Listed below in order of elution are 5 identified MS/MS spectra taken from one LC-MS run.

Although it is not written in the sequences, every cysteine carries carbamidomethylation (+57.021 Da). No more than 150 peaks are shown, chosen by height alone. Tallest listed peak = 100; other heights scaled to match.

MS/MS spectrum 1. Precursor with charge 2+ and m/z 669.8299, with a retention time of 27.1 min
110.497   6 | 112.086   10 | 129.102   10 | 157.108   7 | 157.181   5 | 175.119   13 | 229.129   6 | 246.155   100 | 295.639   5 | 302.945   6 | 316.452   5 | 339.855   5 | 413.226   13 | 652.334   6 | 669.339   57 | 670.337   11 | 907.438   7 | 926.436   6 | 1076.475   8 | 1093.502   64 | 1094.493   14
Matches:
1. RQQPPGNEADAR (prob. 90%)
Protein match: GPI ethanolamine phosphate transferase 3, catalytic subunit (PIGO, Q8TEQ8)
Residues: 972-983
Labelled peaks: y2 = 246.155, b10 = 1093.502, y1 = 175.119, b3 = 413.226, immonium R-17 = 112.086, b10-17 = 1076.475, y1-18 = 157.108, b8 = 907.438, y9 = 926.436, y2-17 = 229.129

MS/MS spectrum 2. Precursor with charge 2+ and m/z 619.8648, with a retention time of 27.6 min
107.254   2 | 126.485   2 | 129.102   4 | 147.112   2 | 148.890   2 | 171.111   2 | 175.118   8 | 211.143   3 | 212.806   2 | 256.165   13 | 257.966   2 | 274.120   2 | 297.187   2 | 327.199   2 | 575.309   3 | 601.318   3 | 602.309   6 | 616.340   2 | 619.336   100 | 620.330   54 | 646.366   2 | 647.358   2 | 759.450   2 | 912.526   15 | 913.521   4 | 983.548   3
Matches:
1. AALAPAKESPRK (prob. 90%)
Protein match: Treacle protein (TCOF1, Q13428)
Residues: 898-909
Labelled peaks: y8 = 912.526, b3 = 256.165, y1-18 = 129.102, y8 13C = 913.521, y9 = 983.548, b4 = 327.199, y5 = 616.340, y1 = 147.112

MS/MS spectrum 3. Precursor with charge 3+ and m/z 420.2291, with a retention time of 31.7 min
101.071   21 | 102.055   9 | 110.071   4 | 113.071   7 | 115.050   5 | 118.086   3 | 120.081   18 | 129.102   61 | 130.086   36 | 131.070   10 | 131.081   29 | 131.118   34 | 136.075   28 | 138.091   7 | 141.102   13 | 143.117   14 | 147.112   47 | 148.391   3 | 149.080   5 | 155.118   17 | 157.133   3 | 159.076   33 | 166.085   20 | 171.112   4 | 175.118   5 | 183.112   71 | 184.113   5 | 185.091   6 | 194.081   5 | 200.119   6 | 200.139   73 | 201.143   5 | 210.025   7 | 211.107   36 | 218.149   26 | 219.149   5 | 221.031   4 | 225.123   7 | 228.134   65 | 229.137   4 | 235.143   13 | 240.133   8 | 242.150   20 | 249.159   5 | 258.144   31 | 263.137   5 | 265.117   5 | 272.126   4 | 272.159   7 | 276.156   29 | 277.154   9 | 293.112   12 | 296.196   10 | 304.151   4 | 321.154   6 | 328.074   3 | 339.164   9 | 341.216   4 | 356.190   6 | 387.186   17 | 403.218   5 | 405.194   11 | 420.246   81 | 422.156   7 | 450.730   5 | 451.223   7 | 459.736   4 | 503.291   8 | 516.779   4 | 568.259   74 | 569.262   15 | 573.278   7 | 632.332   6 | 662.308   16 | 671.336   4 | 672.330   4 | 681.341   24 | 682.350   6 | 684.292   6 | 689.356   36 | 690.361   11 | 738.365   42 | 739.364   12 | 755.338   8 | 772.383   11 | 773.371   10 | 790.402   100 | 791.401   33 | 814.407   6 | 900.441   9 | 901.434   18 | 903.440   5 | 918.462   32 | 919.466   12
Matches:
1. LNLQTGEREAK (prob. 99%)
Protein match: Nucleotide exchange factor SIL1 (SIL1, Q9H173)
Residues: 93-103
Labelled peaks: y7 = 790.402, a2 = 200.139, b2 = 228.134, y1-18 = 129.102, y1 = 147.112, y1-17 = 130.086, b2-17 = 211.107, y6 = 689.356, y7 13C = 791.401, y8 = 918.462, y2 = 218.149, immonium Q = 101.071, LQ internal = 242.150, y8-17 = 901.434, y8 13C = 919.466, y6 13C = 690.361, y7-17 = 773.371, immonium E = 102.055, y4 = 503.291, y8-17^2+ = 451.223, NLQ internal = 356.190, y5 = 632.332, a2 13C = 201.143, y8-18^2+ = 450.730, b2 13C = 229.137, y6-17 = 672.330, b3 = 341.216, y8^2+ = 459.736
Probable second peptide in the scan: TGIYEEK (2+), giving b2 = 159.076, b3 = 272.159, y2 = 276.156, y3 = 405.194, y4 = 568.259, y5 = 681.341, y6 = 738.365

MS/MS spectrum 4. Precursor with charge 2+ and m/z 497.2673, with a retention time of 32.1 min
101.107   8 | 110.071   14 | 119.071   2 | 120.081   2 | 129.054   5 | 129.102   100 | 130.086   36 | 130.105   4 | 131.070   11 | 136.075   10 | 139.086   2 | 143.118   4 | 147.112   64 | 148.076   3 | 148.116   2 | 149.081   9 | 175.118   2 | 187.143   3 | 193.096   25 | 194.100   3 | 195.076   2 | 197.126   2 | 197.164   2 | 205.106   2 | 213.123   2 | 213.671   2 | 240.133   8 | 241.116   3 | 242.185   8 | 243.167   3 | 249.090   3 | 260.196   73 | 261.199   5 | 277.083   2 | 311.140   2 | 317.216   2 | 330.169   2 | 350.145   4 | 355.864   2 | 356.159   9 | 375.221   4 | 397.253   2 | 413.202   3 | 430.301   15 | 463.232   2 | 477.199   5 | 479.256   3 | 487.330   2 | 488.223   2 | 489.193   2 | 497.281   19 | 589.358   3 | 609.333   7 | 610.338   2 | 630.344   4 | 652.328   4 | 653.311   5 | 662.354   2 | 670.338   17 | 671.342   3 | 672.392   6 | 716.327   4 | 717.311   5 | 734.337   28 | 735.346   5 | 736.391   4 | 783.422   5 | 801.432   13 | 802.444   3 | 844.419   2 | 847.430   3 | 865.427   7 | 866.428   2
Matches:
1. KEM(ox)TLDLK (prob. 99%)
Protein match: Transport and Golgi organization protein 1 homolog (MIA3, Q5JRA6)
Residues: 269-276
Labelled peaks: y1-18 = 129.102, y2 = 260.196, y1 = 147.112, y1-17 = 130.086, b6 = 734.337, b6-64 = 670.338, y7-64 = 801.432, y2-18 = 242.185, b2-18 = 240.133, a1 = 101.107, y7 = 865.427, y6-64 = 672.392, b6 13C = 735.346, M(ox)TLD internal = 477.199, b7-64 = 783.422, b6-17 = 717.311, y2 13C = 261.199, y3 = 375.221, y6 = 736.391, b6-18 = 716.327, y1-18 13C = 130.105, b7 = 847.430, b6-64 13C = 671.342, y2-17 = 243.167, b2-17 = 241.116, y5 = 589.358, M(ox)T internal = 249.090, y7 13C = 866.428, b4-17 = 489.193, EM(ox) internal = 277.083, y1 13C = 148.116, b4-18 = 488.223

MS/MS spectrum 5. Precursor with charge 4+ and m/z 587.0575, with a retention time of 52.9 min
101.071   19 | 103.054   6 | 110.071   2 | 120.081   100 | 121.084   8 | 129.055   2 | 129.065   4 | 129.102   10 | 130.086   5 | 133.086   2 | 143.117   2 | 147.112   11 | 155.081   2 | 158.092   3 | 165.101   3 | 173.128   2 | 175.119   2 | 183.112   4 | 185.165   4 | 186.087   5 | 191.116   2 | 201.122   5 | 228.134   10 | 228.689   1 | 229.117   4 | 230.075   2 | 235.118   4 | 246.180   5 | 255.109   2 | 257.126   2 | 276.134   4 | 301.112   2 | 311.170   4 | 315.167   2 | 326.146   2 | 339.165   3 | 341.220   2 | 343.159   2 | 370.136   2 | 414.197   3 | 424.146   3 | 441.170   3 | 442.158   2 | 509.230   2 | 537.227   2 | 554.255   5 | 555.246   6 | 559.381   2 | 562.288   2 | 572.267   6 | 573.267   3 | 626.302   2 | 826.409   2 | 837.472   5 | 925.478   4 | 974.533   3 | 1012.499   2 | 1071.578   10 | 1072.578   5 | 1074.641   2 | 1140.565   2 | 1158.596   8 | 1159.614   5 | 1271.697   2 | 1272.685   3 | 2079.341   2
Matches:
1. LDNASAFQGAVISPHYDSLLVK (prob. 99%)
Protein match: Pyruvate carboxylase, mitochondrial (PC, P11498)
Residues: 407-428
Labelled peaks: immonium F = 120.081, immonium Q = 101.071, y1 = 147.112, y1-18 = 129.102, GAV internal = 228.134, y9 = 1071.578, immonium F 13C = 121.084, y10 = 1158.596, b6 = 572.267, b6-17 = 555.246, y7 = 837.472, b6-18 = 554.255, NA internal = 186.087, y1-17 = 130.086, y2 = 246.180, y9 13C = 1072.578, a2 = 201.122, b2 = 229.117, FQ internal = 276.134, PH internal = 235.118, GA internal = 129.065, b4 = 414.197, y8 = 974.533, NA-28 internal = 158.092, b6 13C = 573.267, immonium H = 110.071, DN internal = 230.075, QGA internal = 257.126, GAVI internal = 341.220, DNA internal = 301.112, y5 = 559.381, y11 = 1271.697, b3 = 343.159, a3 = 315.167

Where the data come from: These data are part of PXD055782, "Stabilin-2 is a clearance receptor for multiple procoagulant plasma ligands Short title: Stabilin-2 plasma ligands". Sample species: Homo sapiens. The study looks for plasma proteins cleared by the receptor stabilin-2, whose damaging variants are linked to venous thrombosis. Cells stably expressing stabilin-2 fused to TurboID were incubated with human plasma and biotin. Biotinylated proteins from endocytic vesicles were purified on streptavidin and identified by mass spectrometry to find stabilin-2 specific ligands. Sample details: material: cultured cells incubated with human plasma; treatment: human plasma and biotin (TurboID proximity labeling); extract: streptavidin pull-down of biotinylated proteins. Digestion protease: trypsin. The instrument in this experiment was Q Exactive; ions were fragmented by HCD.